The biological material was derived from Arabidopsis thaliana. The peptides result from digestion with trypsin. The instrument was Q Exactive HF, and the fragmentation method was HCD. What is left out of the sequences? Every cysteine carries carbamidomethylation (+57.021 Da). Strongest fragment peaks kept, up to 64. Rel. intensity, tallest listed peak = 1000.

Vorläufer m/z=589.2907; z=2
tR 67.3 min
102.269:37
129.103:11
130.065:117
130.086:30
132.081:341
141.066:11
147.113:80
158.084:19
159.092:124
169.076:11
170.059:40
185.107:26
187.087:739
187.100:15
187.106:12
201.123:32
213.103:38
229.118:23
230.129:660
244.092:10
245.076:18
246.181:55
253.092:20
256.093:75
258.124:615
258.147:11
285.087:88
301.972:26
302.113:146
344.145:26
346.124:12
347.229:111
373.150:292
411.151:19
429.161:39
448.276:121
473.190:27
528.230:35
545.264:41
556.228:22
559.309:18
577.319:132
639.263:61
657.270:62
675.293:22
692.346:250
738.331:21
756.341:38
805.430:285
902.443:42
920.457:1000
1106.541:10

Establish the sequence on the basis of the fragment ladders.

Taking the precursor at m/z 589.2907 with its charge of 2+, we get a neutral mass of 1176.567 Da.

The y ladder begins at 19.018 (water plus a proton) and is read from the C-terminus:
y1 147.113: +128.095 = K
y2 246.181: +99.068 = V
y3 347.229: +101.048 = T
y4 448.276: +101.047 = T
y5 577.319: +129.043 = E
y6 692.346: +115.027 = D
y7 805.430: +113.084 = L/I
y8 920.457: +115.027 = D
y9 1106.541: +186.084 = W
Remaining mass between the last y ion and MH+: 71.03 = A

From a start of one proton (1.007), the b ions read from the N-terminal end:
b2 258.124: +257.117 = possibly A + W, or E + Q
b3 373.150: +115.026 = D

The peptide comes out as AWDLDETTVK, calculated mass 1176.566 Da. The mass differences alone cannot distinguish L from I.

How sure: 0.99
Ion assignments: y1 at 147.113, y2 at 246.181, y3 at 347.229, y4 at 448.276, y5 at 577.319, y6 at 692.346, y7 at 805.430, y8 at 920.457, y9 at 1106.541, b2 at 258.124, b3 at 373.150, y1-H2O at 129.103, y1-NH3 at 130.086, y5-H2O at 559.309, y8-H2O at 902.443, a2 at 230.129, int. TV at 201.123, int. DL at 229.118, int. DE at 245.076, int. WD at 302.113, int. DLD at 344.145, int. DET at 346.124, int. DLDE at 473.190, immonium W at 159.092